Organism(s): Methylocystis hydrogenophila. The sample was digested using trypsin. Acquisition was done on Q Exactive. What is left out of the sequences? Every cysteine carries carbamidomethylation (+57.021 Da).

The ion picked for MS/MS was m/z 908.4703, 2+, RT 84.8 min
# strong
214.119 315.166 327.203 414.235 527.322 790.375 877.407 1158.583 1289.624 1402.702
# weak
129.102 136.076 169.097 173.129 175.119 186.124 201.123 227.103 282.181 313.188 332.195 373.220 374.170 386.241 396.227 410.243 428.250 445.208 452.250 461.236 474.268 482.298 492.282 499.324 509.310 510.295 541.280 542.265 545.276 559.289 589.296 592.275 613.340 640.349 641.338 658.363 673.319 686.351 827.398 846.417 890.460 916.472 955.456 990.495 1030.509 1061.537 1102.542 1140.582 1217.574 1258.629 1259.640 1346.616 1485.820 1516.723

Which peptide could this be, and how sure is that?
  TVNVLMPALSPTMEQGK (0.99)

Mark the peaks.
* 332.195 = y3
* 461.236 = y4
* 592.275 = y5
* 790.375 = y7
* 877.407 = y8
* 990.495 = y9
* 1061.537 = y10
* 1158.583 = y11
* 1289.624 = y12
* 1402.702 = y13
* 201.123 = b2
* 315.166 = b3
* 414.235 = b4
* 527.322 = b5
* 658.363 = b6
* 129.102 = y1-H2O
* 186.124 = y2-H2O
* 1140.582 = y11-H2O
* 396.227 = b4-H2O
* 509.310 = b5-H2O
* 510.295 = b5-NH3
* 640.349 = b6-H2O
* 641.338 = b6-NH3
* 173.129 = a2
* 386.241 = a4
* 499.324 = a5
* 169.097 = internal PA
* 214.119 = internal VN
* 282.181 = internal PAL
* 313.188 = internal VNV
* 327.203 = internal NVL